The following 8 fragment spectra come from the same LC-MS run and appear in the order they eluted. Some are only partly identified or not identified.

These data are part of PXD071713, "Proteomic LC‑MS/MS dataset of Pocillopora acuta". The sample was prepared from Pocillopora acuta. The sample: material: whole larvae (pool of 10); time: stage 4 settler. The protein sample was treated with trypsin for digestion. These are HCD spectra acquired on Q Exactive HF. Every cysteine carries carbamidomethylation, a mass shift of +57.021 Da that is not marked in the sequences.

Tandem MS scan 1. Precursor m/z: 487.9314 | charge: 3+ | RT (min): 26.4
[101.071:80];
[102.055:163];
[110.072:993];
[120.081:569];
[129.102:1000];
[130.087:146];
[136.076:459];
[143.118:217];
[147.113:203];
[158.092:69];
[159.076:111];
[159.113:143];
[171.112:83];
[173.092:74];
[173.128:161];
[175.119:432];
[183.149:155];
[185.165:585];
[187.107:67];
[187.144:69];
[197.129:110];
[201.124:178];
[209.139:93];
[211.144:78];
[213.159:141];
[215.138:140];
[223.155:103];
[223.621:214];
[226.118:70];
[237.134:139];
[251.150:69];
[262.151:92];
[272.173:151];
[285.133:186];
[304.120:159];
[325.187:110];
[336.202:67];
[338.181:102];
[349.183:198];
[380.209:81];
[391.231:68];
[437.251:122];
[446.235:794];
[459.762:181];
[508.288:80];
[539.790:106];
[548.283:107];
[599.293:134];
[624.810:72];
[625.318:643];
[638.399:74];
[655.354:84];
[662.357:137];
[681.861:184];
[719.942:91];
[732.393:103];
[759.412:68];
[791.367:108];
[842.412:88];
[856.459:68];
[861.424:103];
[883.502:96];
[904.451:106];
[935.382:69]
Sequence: LVSEKLENFEPR isolated at M+1, probability 75%
Fragment assignments:
[101.071:80] = ?;
[102.055:163] = immonium E;
[110.072:993] = ?;
[120.081:569] = immonium F;
[129.102:1000] = ?;
[130.087:146] = ?;
[136.076:459] = ?;
[143.118:217] = ?;
[147.113:203] = ?;
[158.092:69] = y1-NH3;
[159.076:111] = ?;
[159.113:143] = ?;
[171.112:83] = ?;
[173.092:74] = ?;
[173.128:161] = ?;
[175.119:432] = y1;
[183.149:155] = ?;
[185.165:585] = a2;
[187.107:67] = ?;
[187.144:69] = ?;
[197.129:110] = ?;
[201.124:178] = ?;
[209.139:93] = ?;
[211.144:78] = ?;
[213.159:141] = b2;
[215.138:140] = ?;
[223.155:103] = ?;
[223.621:214] = ?;
[226.118:70] = ?;
[237.134:139] = ?;
[251.150:69] = ?;
[262.151:92] = ?;
[272.173:151] = y2;
[285.133:186] = ?;
[304.120:159] = ?;
[325.187:110] = ?;
[336.202:67] = ?;
[338.181:102] = ?;
[349.183:198] = ?;
[380.209:81] = ?;
[391.231:68] = b7-H2O 2+;
[437.251:122] = ?;
[446.235:794] = ?;
[459.762:181] = ?;
[508.288:80] = ?;
[539.790:106] = ?;
[548.283:107] = y4;
[599.293:134] = ?;
[624.810:72] = y10 2+;
[625.318:643] = ?;
[638.399:74] = ?;
[655.354:84] = ?;
[662.357:137] = ?;
[681.861:184] = ?;
[719.942:91] = ?;
[732.393:103] = ?;
[759.412:68] = ?;
[791.367:108] = y6;
[842.412:88] = ?;
[856.459:68] = ?;
[861.424:103] = ?;
[883.502:96] = ?;
[904.451:106] = y7;
[935.382:69] = ?

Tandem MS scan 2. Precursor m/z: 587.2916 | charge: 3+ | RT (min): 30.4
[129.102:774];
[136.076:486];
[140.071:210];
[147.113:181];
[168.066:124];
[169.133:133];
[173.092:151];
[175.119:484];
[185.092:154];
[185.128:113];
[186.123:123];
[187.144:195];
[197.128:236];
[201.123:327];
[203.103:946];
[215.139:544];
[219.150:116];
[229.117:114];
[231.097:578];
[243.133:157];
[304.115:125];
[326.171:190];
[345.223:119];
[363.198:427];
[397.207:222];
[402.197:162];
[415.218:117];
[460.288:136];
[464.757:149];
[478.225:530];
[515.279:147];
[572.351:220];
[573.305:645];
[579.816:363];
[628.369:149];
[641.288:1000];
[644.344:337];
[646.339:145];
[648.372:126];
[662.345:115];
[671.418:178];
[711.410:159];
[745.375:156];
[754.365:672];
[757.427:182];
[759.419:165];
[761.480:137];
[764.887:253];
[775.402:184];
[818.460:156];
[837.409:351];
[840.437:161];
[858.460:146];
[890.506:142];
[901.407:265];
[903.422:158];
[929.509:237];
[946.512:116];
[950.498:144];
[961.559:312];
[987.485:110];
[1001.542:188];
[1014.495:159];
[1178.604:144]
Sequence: TETGKDLLM(+15.99)IYDTSR isolated at M+1, probability 99%
Modified residues: oxidation on M9 | Intensity explained: 43%
Fragment assignments:
[129.102:774] = ?;
[136.076:486] = immonium Y;
[140.071:210] = ?;
[147.113:181] = ?;
[168.066:124] = ?;
[169.133:133] = ?;
[173.092:151] = ?;
[175.119:484] = y1;
[185.092:154] = ?;
[185.128:113] = ?;
[186.123:123] = ?;
[187.144:195] = ?;
[197.128:236] = ?;
[201.123:327] = ?;
[203.103:946] = a2;
[215.139:544] = ?;
[219.150:116] = ?;
[229.117:114] = ?;
[231.097:578] = b2;
[243.133:157] = ?;
[304.115:125] = int(DTS);
[326.171:190] = ?;
[345.223:119] = ?;
[363.198:427] = y3;
[397.207:222] = ?;
[402.197:162] = int(TGKD);
[415.218:117] = ?;
[460.288:136] = ?;
[464.757:149] = ?;
[478.225:530] = y4;
[515.279:147] = ?;
[572.351:220] = ?;
[573.305:645] = ?;
[579.816:363] = ?;
[628.369:149] = ?;
[641.288:1000] = y5;
[644.344:337] = ?;
[646.339:145] = ?;
[648.372:126] = ?;
[662.345:115] = ?;
[671.418:178] = ?;
[711.410:159] = ?;
[745.375:156] = b7;
[754.365:672] = y6;
[757.427:182] = ?;
[759.419:165] = ?;
[761.480:137] = ?;
[764.887:253] = y13 2+;
[775.402:184] = ?;
[818.460:156] = ?;
[837.409:351] = y7-CH4SO;
[840.437:161] = ?;
[858.460:146] = b8;
[890.506:142] = ?;
[901.407:265] = y7;
[903.422:158] = ?;
[929.509:237] = ?;
[946.512:116] = ?;
[950.498:144] = y8-CH4SO;
[961.559:312] = ?;
[987.485:110] = b9-H2O;
[1001.542:188] = ?;
[1014.495:159] = y8;
[1178.604:144] = y10-CH4SO

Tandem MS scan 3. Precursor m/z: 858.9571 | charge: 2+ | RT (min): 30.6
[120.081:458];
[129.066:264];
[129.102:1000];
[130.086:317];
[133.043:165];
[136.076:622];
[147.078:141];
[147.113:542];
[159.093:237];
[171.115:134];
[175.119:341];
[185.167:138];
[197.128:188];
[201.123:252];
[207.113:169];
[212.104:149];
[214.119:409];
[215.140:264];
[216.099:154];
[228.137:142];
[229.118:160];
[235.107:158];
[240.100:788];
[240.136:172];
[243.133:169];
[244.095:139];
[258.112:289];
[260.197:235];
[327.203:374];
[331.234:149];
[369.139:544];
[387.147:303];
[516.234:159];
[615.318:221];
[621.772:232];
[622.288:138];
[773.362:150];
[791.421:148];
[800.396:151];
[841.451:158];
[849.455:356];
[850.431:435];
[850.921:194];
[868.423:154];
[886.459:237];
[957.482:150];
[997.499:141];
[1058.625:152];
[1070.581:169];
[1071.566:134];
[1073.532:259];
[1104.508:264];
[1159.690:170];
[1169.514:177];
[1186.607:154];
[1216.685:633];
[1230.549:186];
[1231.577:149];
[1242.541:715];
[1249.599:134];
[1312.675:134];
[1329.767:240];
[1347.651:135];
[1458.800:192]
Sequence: EQELGTEDLKEIAIK isolated at M+1, probability 99%
Modified residues: none | Intensity explained: 35%
Fragment assignments:
[120.081:458] = ?;
[129.066:264] = ?;
[129.102:1000] = y1-H2O;
[130.086:317] = y1-NH3;
[133.043:165] = ?;
[136.076:622] = ?;
[147.078:141] = ?;
[147.113:542] = y1;
[159.093:237] = ?;
[171.115:134] = ?;
[175.119:341] = ?;
[185.167:138] = ?;
[197.128:188] = ?;
[201.123:252] = ?;
[207.113:169] = ?;
[212.104:149] = ?;
[214.119:409] = ?;
[215.140:264] = ?;
[216.099:154] = ?;
[228.137:142] = ?;
[229.118:160] = ?;
[235.107:158] = ?;
[240.100:788] = b2-H2O;
[240.136:172] = ?;
[243.133:169] = ?;
[244.095:139] = ?;
[258.112:289] = b2;
[260.197:235] = y2;
[327.203:374] = ?;
[331.234:149] = y3;
[369.139:544] = b3-H2O;
[387.147:303] = b3;
[516.234:159] = ?;
[615.318:221] = ?;
[621.772:232] = ?;
[622.288:138] = ?;
[773.362:150] = ?;
[791.421:148] = ?;
[800.396:151] = ?;
[841.451:158] = ?;
[849.455:356] = parent-H2O 2+;
[850.431:435] = ?;
[850.921:194] = ?;
[868.423:154] = ?;
[886.459:237] = ?;
[957.482:150] = ?;
[997.499:141] = ?;
[1058.625:152] = y9;
[1070.581:169] = ?;
[1071.566:134] = ?;
[1073.532:259] = ?;
[1104.508:264] = ?;
[1159.690:170] = ?;
[1169.514:177] = ?;
[1186.607:154] = ?;
[1216.685:633] = y11;
[1230.549:186] = ?;
[1231.577:149] = ?;
[1242.541:715] = ?;
[1249.599:134] = ?;
[1312.675:134] = ?;
[1329.767:240] = y12;
[1347.651:135] = ?;
[1458.800:192] = y13

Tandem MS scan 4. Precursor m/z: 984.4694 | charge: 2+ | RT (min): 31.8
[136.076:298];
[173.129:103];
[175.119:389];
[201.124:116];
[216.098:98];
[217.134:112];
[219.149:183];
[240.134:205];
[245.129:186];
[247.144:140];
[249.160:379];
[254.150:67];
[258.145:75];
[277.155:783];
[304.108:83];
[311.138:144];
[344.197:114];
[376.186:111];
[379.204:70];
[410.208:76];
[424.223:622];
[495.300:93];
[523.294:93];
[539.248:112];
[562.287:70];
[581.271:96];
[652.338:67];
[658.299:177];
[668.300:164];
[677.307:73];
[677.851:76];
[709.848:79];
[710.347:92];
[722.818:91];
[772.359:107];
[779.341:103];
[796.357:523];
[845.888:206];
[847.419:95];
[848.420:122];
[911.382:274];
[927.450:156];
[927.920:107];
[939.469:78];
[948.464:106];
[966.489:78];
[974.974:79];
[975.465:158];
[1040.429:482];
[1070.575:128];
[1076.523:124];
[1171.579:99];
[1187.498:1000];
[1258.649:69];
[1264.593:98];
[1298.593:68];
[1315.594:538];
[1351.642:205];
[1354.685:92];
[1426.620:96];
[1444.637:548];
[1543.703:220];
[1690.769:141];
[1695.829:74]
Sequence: IYFVEKFEDQSYQDR isolated at M+1, probability 99%
Modified residues: none | Intensity explained: 72%
Fragment assignments:
[136.076:298] = immonium Y;
[173.129:103] = ?;
[175.119:389] = y1;
[201.124:116] = ?;
[216.098:98] = int(QS);
[217.134:112] = ?;
[219.149:183] = int(FV-CO);
[240.134:205] = int(EK-H2O);
[245.129:186] = ?;
[247.144:140] = int(FV);
[249.160:379] = a2;
[254.150:67] = ?;
[258.145:75] = int(EK);
[277.155:783] = b2;
[304.108:83] = ?;
[311.138:144] = int(YF);
[344.197:114] = ?;
[376.186:111] = int(FVE);
[379.204:70] = ?;
[410.208:76] = int(YFV);
[424.223:622] = b3;
[495.300:93] = a4;
[523.294:93] = b4;
[539.248:112] = int(YFVE);
[562.287:70] = ?;
[581.271:96] = y4;
[652.338:67] = b5;
[658.299:177] = y10 2+;
[668.300:164] = y5;
[677.307:73] = ?;
[677.851:76] = ?;
[709.848:79] = ?;
[710.347:92] = ?;
[722.818:91] = y11 2+;
[772.359:107] = y12 2+;
[779.341:103] = ?;
[796.357:523] = y6;
[845.888:206] = y13 2+;
[847.419:95] = ?;
[848.420:122] = ?;
[911.382:274] = y7;
[927.450:156] = ?;
[927.920:107] = ?;
[939.469:78] = ?;
[948.464:106] = ?;
[966.489:78] = ?;
[974.974:79] = ?;
[975.465:158] = ?;
[1040.429:482] = y8;
[1070.575:128] = ?;
[1076.523:124] = ?;
[1171.579:99] = ?;
[1187.498:1000] = y9;
[1258.649:69] = ?;
[1264.593:98] = ?;
[1298.593:68] = ?;
[1315.594:538] = y10;
[1351.642:205] = ?;
[1354.685:92] = ?;
[1426.620:96] = y11-H2O;
[1444.637:548] = y11;
[1543.703:220] = y12;
[1690.769:141] = y13;
[1695.829:74] = ?

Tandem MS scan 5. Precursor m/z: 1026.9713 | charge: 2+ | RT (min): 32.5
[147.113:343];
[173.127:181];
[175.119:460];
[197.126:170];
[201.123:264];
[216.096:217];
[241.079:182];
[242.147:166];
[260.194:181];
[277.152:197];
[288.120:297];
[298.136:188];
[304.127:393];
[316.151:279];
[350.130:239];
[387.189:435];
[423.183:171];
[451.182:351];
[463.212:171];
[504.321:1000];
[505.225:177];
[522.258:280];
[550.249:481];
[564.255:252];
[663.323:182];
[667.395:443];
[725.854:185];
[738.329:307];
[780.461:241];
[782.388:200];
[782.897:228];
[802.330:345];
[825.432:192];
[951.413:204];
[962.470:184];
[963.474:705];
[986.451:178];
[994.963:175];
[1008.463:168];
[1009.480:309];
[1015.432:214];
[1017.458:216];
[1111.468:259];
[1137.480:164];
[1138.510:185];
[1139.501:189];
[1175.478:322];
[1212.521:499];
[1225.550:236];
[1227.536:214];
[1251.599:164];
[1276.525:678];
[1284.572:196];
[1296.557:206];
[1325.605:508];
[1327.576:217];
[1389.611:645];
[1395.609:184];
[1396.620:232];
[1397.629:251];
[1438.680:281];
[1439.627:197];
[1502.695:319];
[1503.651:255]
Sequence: VTDAYILTCNVSM(+15.99)EYEK isolated at M+1, probability 99%
Modified residues: oxidation on M13 | Intensity explained: 42%
Fragment assignments:
[147.113:343] = y1;
[173.127:181] = a2;
[175.119:460] = ?;
[197.126:170] = ?;
[201.123:264] = b2;
[216.096:217] = ?;
[241.079:182] = ?;
[242.147:166] = ?;
[260.194:181] = ?;
[277.152:197] = ?;
[288.120:297] = int(TDA);
[298.136:188] = b3-H2O;
[304.127:393] = ?;
[316.151:279] = b3;
[350.130:239] = ?;
[387.189:435] = b4;
[423.183:171] = ?;
[451.182:351] = int(TDAY);
[463.212:171] = ?;
[504.321:1000] = ?;
[505.225:177] = ?;
[522.258:280] = a5;
[550.249:481] = b5;
[564.255:252] = ?;
[663.323:182] = b6;
[667.395:443] = ?;
[725.854:185] = ?;
[738.329:307] = y6-CH4SO;
[780.461:241] = ?;
[782.388:200] = ?;
[782.897:228] = ?;
[802.330:345] = y6;
[825.432:192] = ?;
[951.413:204] = ?;
[962.470:184] = ?;
[963.474:705] = ?;
[986.451:178] = ?;
[994.963:175] = ?;
[1008.463:168] = ?;
[1009.480:309] = ?;
[1015.432:214] = y8;
[1017.458:216] = parent-H2O 2+;
[1111.468:259] = y9-CH4SO;
[1137.480:164] = ?;
[1138.510:185] = ?;
[1139.501:189] = ?;
[1175.478:322] = y9;
[1212.521:499] = y10-CH4SO;
[1225.550:236] = ?;
[1227.536:214] = ?;
[1251.599:164] = ?;
[1276.525:678] = y10;
[1284.572:196] = ?;
[1296.557:206] = ?;
[1325.605:508] = y11-CH4SO;
[1327.576:217] = ?;
[1389.611:645] = y11;
[1395.609:184] = ?;
[1396.620:232] = ?;
[1397.629:251] = ?;
[1438.680:281] = ?;
[1439.627:197] = ?;
[1502.695:319] = y12;
[1503.651:255] = ?

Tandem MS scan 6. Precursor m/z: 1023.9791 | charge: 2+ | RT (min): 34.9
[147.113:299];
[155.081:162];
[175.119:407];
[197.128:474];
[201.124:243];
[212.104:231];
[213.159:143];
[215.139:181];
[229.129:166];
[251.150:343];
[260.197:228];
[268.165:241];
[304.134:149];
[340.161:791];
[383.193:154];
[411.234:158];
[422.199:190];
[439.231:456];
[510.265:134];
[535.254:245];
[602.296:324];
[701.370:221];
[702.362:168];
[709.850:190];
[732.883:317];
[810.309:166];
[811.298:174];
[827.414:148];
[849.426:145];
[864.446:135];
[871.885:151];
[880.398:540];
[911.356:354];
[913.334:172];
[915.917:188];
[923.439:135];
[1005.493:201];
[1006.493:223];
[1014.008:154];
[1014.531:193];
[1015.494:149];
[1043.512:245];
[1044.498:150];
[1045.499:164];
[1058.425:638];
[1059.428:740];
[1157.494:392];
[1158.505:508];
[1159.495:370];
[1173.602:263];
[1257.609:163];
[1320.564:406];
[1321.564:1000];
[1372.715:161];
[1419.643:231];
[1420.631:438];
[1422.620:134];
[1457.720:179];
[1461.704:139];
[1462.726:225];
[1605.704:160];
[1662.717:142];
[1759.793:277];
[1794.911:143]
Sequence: ITAPGGQ(+0.98)VYVFTCDCDLK isolated at M+2, probability 90%
Modified residues: deamidation on Q7 | Intensity explained: 46%
Fragment assignments:
[147.113:299] = y1;
[155.081:162] = ?;
[175.119:407] = ?;
[197.128:474] = b2-H2O;
[201.124:243] = ?;
[212.104:231] = int(PGG);
[213.159:143] = ?;
[215.139:181] = b2;
[229.129:166] = ?;
[251.150:343] = ?;
[260.197:228] = y2;
[268.165:241] = b3-H2O;
[304.134:149] = ?;
[340.161:791] = ?;
[383.193:154] = ?;
[411.234:158] = ?;
[422.199:190] = ?;
[439.231:456] = ?;
[510.265:134] = ?;
[535.254:245] = y4;
[602.296:324] = ?;
[701.370:221] = ?;
[702.362:168] = ?;
[709.850:190] = ?;
[732.883:317] = ?;
[810.309:166] = y6;
[811.298:174] = ?;
[827.414:148] = ?;
[849.426:145] = ?;
[864.446:135] = ?;
[871.885:151] = y15-NH3 2+;
[880.398:540] = y15 2+;
[911.356:354] = y7;
[913.334:172] = ?;
[915.917:188] = y16 2+;
[923.439:135] = ?;
[1005.493:201] = ?;
[1006.493:223] = ?;
[1014.008:154] = ?;
[1014.531:193] = ?;
[1015.494:149] = ?;
[1043.512:245] = ?;
[1044.498:150] = ?;
[1045.499:164] = ?;
[1058.425:638] = y8;
[1059.428:740] = y8 isotope;
[1157.494:392] = y9;
[1158.505:508] = y9 isotope;
[1159.495:370] = ?;
[1173.602:263] = ?;
[1257.609:163] = ?;
[1320.564:406] = y10;
[1321.564:1000] = y10 isotope;
[1372.715:161] = ?;
[1419.643:231] = y11;
[1420.631:438] = ?;
[1422.620:134] = ?;
[1457.720:179] = ?;
[1461.704:139] = ?;
[1462.726:225] = ?;
[1605.704:160] = y13;
[1662.717:142] = y14;
[1759.793:277] = y15;
[1794.911:143] = ?

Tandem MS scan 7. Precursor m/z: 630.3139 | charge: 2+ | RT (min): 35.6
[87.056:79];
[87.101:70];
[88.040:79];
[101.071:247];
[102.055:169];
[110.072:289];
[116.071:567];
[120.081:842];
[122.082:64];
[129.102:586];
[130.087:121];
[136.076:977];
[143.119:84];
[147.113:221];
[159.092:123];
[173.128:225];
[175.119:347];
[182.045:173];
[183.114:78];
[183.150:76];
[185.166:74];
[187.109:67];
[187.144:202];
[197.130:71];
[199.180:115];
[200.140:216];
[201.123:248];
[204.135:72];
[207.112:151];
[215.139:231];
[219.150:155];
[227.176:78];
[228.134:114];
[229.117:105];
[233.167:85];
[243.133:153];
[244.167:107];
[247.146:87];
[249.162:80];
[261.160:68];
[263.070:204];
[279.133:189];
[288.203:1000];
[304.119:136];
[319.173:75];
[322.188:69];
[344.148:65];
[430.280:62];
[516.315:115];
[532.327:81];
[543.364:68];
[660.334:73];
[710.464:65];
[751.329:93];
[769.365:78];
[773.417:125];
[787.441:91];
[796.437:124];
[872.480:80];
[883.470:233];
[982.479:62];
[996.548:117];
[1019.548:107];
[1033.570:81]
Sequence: DM(+15.99)ISYTPLFR isolated at M+1, probability 80%
Fragment assignments:
[87.056:79] = ?;
[87.101:70] = ?;
[88.040:79] = a1;
[101.071:247] = ?;
[102.055:169] = ?;
[110.072:289] = ?;
[116.071:567] = ?;
[120.081:842] = immonium F;
[122.082:64] = ?;
[129.102:586] = ?;
[130.087:121] = ?;
[136.076:977] = immonium Y;
[143.119:84] = ?;
[147.113:221] = ?;
[159.092:123] = ?;
[173.128:225] = ?;
[175.119:347] = y1;
[182.045:173] = ?;
[183.114:78] = ?;
[183.150:76] = ?;
[185.166:74] = ?;
[187.109:67] = ?;
[187.144:202] = ?;
[197.130:71] = ?;
[199.180:115] = ?;
[200.140:216] = ?;
[201.123:248] = ?;
[204.135:72] = ?;
[207.112:151] = ?;
[215.139:231] = ?;
[219.150:155] = ?;
[227.176:78] = ?;
[228.134:114] = ?;
[229.117:105] = ?;
[233.167:85] = ?;
[243.133:153] = ?;
[244.167:107] = ?;
[247.146:87] = ?;
[249.162:80] = ?;
[261.160:68] = ?;
[263.070:204] = b2;
[279.133:189] = ?;
[288.203:1000] = ?;
[304.119:136] = ?;
[319.173:75] = ?;
[322.188:69] = y2;
[344.148:65] = ?;
[430.280:62] = ?;
[516.315:115] = ?;
[532.327:81] = y4;
[543.364:68] = ?;
[660.334:73] = ?;
[710.464:65] = ?;
[751.329:93] = ?;
[769.365:78] = ?;
[773.417:125] = ?;
[787.441:91] = ?;
[796.437:124] = y6;
[872.480:80] = ?;
[883.470:233] = y7;
[982.479:62] = ?;
[996.548:117] = y8;
[1019.548:107] = ?;
[1033.570:81] = ?

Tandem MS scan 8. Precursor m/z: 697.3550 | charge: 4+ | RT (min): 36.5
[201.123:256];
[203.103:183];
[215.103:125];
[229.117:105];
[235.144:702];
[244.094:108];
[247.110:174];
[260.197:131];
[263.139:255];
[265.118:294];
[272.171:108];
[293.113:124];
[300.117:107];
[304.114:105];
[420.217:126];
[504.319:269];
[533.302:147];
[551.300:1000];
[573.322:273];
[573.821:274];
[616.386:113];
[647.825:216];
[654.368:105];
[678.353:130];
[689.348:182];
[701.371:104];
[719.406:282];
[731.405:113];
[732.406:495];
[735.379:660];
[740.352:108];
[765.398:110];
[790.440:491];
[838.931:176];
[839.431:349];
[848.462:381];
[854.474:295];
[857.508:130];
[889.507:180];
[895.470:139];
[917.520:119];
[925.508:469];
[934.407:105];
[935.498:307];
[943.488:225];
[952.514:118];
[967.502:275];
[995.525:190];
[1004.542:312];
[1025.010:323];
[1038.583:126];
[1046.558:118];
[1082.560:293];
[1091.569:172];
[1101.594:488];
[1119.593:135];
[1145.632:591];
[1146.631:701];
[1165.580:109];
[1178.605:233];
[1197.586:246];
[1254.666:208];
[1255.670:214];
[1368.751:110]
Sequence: YVVSSSLDGSLFQFQEHKPYTVPR isolated at M+2, probability 90%
Modified residues: none | Intensity explained: 22%
Fragment assignments:
[201.123:256] = ?;
[203.103:183] = ?;
[215.103:125] = ?;
[229.117:105] = ?;
[235.144:702] = a2;
[244.094:108] = ?;
[247.110:174] = ?;
[260.197:131] = ?;
[263.139:255] = b2;
[265.118:294] = ?;
[272.171:108] = y2;
[293.113:124] = ?;
[300.117:107] = ?;
[304.114:105] = ?;
[420.217:126] = ?;
[504.319:269] = ?;
[533.302:147] = ?;
[551.300:1000] = ?;
[573.322:273] = ?;
[573.821:274] = ?;
[616.386:113] = ?;
[647.825:216] = ?;
[654.368:105] = ?;
[678.353:130] = ?;
[689.348:182] = ?;
[701.371:104] = y11 2+;
[719.406:282] = ?;
[731.405:113] = ?;
[732.406:495] = y6;
[735.379:660] = ?;
[740.352:108] = ?;
[765.398:110] = y12 2+;
[790.440:491] = ?;
[838.931:176] = y13 2+;
[839.431:349] = y13 2+ isotope;
[848.462:381] = ?;
[854.474:295] = ?;
[857.508:130] = ?;
[889.507:180] = ?;
[895.470:139] = y14 2+;
[917.520:119] = ?;
[925.508:469] = ?;
[934.407:105] = ?;
[935.498:307] = ?;
[943.488:225] = ?;
[952.514:118] = ?;
[967.502:275] = y16 2+;
[995.525:190] = ?;
[1004.542:312] = ?;
[1025.010:323] = y17 2+;
[1038.583:126] = ?;
[1046.558:118] = ?;
[1082.560:293] = ?;
[1091.569:172] = ?;
[1101.594:488] = ?;
[1119.593:135] = ?;
[1145.632:591] = ?;
[1146.631:701] = ?;
[1165.580:109] = ?;
[1178.605:233] = ?;
[1197.586:246] = ?;
[1254.666:208] = y10;
[1255.670:214] = y10 isotope;
[1368.751:110] = ?